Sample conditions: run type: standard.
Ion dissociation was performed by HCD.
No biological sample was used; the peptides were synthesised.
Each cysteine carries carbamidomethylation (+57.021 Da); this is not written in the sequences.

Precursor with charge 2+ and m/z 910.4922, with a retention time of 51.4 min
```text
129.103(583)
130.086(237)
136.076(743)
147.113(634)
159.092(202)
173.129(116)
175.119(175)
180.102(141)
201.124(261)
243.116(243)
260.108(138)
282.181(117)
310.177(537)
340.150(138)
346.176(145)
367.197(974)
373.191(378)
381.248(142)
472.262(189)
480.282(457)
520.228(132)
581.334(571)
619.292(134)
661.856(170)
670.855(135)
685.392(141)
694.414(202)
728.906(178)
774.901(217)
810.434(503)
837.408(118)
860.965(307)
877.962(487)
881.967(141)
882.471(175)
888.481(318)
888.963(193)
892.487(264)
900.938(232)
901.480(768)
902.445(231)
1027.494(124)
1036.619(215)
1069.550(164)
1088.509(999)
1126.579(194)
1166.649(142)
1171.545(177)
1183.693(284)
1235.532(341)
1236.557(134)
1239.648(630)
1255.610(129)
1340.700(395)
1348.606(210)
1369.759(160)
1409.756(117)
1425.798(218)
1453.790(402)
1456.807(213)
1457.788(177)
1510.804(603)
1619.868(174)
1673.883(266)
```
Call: VTYSWFSRVITLGYK
Conf.: secure, 99%
Runners-up: nothing close
Elemental formula: C88H130N20O22 | Calculated monoisotopic mass: 1818.9669 Da | Precursor error: +1.6 ppm | Intensity explained: 64% | Observed mass: 1818.970 Da | Order taken from the database: S7-R8
Matched peaks:
147.11  y1 +K
310.18  y2 +Y
367.20  y3 +G
480.28  y4 +L
581.33  y5 +T
694.41  y6 +I
1036.62  y9 +SRV
1183.69  y10 +F
1369.76  y11 +W
685.39  y11++
1456.81  y12 +S
728.91  y12++
1619.87  y13 +Y
810.43  y13++
860.97  y14++ +T
201.12  b2 +VT
1027.49  b8
1126.58  b9 +V
1239.65  b10 +I
1340.70  b11 +T
670.86  b11++
1453.79  b12 +L
1510.80  b13 +G
1673.88  b14 +Y
129.10  y1-H2O
130.09  y1-NH3
1166.65  y10-NH3
346.18  b3-H2O
619.29  b5-H2O
661.86  b11-H2O++
173.13  a2
1425.80  a12
901.48  parent-H2O++
136.08  imm Y
159.09  imm W